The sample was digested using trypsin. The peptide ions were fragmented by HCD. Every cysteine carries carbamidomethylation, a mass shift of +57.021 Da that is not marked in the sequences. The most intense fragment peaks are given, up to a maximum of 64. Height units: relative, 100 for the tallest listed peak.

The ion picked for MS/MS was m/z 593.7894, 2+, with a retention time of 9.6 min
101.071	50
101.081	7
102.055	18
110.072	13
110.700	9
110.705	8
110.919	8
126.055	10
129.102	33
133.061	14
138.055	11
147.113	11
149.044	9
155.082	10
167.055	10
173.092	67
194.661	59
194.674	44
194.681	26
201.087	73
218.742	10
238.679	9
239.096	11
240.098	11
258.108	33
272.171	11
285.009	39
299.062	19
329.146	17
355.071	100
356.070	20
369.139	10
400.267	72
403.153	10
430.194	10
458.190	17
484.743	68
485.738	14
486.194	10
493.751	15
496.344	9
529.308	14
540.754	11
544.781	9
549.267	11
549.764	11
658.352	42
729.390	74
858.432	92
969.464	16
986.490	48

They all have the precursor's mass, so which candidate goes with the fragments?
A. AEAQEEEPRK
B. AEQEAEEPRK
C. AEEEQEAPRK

Candidate B. How many b and y ions match? 7 for A, 11 for B and 5 for C.

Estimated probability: 99%
Fragment matches:
858.432 y_7
729.390 y_6
201.087 b_2
400.267 y_3
484.743 y_8-H2O++
173.092 a_2
101.071 imm Q
986.490 y_8
658.352 y_5
129.102 y_1-H2O
258.108 int EQ
102.055 imm E
458.190 b_4
329.146 b_3
969.464 y_8-NH3
493.751 y_8++
529.308 y_4
240.098 int EQ-H2O
549.764 y_9-H2O++ 13C
549.267 y_9-H2O++
147.113 y_1
430.194 a_4